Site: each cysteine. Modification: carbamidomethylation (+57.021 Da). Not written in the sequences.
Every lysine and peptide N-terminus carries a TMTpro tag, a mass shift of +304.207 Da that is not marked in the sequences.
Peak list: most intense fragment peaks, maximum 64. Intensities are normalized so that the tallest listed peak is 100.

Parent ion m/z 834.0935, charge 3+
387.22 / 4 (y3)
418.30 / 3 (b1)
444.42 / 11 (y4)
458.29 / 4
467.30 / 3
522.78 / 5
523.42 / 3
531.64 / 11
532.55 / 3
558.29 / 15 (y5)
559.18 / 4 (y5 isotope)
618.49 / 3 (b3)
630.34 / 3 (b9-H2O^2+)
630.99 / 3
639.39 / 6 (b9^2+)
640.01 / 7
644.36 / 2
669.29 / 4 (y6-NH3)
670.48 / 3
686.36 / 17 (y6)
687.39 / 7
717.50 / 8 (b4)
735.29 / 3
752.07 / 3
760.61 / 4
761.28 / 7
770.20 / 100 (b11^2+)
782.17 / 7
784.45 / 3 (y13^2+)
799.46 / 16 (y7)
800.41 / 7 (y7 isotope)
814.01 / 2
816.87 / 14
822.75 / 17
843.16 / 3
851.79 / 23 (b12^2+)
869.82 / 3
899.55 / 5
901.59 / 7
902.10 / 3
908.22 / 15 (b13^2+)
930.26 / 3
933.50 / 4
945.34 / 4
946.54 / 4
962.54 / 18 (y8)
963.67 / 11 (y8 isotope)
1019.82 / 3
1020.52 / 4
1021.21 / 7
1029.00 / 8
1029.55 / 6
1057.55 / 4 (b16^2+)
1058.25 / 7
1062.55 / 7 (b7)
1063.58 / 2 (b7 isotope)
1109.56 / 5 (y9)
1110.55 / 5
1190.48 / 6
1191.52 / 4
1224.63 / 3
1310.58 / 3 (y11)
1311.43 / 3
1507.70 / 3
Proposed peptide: LISVDTEQSNFYLQNGPDR
Confidence: near certain, 99%
Mods: only the fixed ones | Elemental formula: C103[13C]7H171N27[15N]2O37 | Monoisotopic mass: 2499.2566 Da | Error: +0.8 ppm | Bond coverage: 14 of 18 | Source protein: Ceruloplasmin (Cp, Q61147) | Location: 44-62 | Organism: Mus musculus | Stretches of unproven order: I2-S3, D5-T6, P17-R19

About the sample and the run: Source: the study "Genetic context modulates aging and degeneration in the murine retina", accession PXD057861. Sample origin: Mus musculus. The protease used was trypsin. Spectra were recorded on Orbitrap Eclipse using CID fragmentation. Expect fragment mass errors of up to 0.5 m/z.